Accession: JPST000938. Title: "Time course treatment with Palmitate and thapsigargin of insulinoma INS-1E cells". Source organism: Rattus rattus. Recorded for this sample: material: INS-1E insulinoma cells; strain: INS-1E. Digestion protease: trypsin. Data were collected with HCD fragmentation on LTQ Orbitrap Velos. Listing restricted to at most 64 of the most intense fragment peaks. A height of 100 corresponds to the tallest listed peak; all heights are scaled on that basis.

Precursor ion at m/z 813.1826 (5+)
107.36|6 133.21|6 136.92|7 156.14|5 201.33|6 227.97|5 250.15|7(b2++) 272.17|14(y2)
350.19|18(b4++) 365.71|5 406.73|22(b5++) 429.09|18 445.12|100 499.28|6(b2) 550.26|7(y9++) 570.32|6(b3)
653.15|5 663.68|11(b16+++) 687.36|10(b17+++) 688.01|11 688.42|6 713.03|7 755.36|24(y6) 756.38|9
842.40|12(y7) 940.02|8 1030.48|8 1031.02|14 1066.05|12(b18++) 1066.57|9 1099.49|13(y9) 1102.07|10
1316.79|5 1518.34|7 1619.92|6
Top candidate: (itraq8)-GHAELVC(cam)LSGPHPVTEAAASEGAGTDSGPC(cam)SPEEQPR
Confidence in the match: good
Molecular formula: C161[13C]7H265N50[15N]O62S2 | Mass error: -0.8 ppm | Share of listed intensity explained: 38% | Bonds covered: 11 of 36 | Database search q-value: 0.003 | Protein match: Esterase OVCA2 (Ovca2, A6HGP6) | Position in protein: 35-71 | Measured neutral mass: 4060.877 Da